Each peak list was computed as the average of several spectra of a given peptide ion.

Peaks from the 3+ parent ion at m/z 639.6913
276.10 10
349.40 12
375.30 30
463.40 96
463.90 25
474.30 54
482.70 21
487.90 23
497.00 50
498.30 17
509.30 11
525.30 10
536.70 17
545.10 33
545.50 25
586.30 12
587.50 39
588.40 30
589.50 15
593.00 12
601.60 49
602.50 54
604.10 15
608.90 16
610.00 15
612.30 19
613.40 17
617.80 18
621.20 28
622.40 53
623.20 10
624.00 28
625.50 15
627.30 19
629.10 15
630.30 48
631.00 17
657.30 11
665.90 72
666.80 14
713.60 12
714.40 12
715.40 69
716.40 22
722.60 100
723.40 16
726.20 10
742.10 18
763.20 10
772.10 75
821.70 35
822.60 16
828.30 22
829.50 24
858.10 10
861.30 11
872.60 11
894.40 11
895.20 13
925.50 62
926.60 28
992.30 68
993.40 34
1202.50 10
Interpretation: KHSEFISYPIQLVVTR
Confidence: 0.99
Theoretical neutral mass: 1916.0520 Da; From protein: Heat shock protein 90 homolog (swo1, P41887); Species: Schizosaccharomyces pombe
Fragment annotation:
276.10 10 y2
349.40 12 n/a
375.30 30 y3
463.40 96 y8++
463.90 25 n/a
474.30 54 y4
482.70 21 n/a
487.90 23 b8-H2O++
497.00 50 b8++
498.30 17 n/a
509.30 11 n/a
525.30 10 n/a
536.70 17 n/a
545.10 33 y9++ or b9++
545.50 25 n/a
586.30 12 n/a
587.50 39 y5
588.40 30 n/a
589.50 15 n/a
593.00 12 b10-H2O++
601.60 49 b10++
602.50 54 n/a
604.10 15 n/a
608.90 16 n/a
610.00 15 n/a
612.30 19 b5-NH3
613.40 17 n/a
617.80 18 n/a
621.20 28 n/a
622.40 53 n/a
623.20 10 n/a
624.00 28 n/a
625.50 15 n/a
627.30 19 n/a
629.10 15 n/a
630.30 48 n/a
631.00 17 n/a
657.30 11 n/a
665.90 72 b11++
666.80 14 n/a
713.60 12 b12-H2O++
714.40 12 n/a
715.40 69 y6
716.40 22 y6 isotope
722.60 100 b12++
723.40 16 n/a
726.20 10 n/a
742.10 18 n/a
763.20 10 n/a
772.10 75 b13++
821.70 35 b14++
822.60 16 n/a
828.30 22 n/a
829.50 24 b7
858.10 10 n/a
861.30 11 n/a
872.60 11 n/a
894.40 11 n/a
895.20 13 y15++
925.50 62 y8
926.60 28 y8 isotope
992.30 68 b8
993.40 34 b8 isotope
1202.50 10 b10

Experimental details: The specimen is from Schizosaccharomyces pombe. Ion dissociation was performed by CID. Fragment tolerance: 0.5 m/z.